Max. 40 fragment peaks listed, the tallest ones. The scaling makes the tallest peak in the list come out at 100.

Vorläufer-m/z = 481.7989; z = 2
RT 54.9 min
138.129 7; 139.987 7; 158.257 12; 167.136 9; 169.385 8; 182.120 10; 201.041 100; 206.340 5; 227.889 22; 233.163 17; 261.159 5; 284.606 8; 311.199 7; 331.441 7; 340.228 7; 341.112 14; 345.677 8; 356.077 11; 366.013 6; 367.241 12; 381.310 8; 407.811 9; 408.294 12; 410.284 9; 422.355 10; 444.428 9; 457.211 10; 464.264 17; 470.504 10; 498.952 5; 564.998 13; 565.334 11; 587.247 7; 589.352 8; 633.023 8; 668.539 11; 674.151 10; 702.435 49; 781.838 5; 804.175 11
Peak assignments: 589.35 is y(5); 702.44 is y(6); 261.16 is b(2); 233.16 is a(2)
Interpretation: IFLSQ(deam)LLK
Estimated confidence: unlikely
Neutral mass: 961.583 Da

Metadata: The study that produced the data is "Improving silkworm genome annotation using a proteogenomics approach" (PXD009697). The origin of the sample is Bombyx mori. Peptides were produced with trypsin as the protease. Run on LTQ Orbitrap.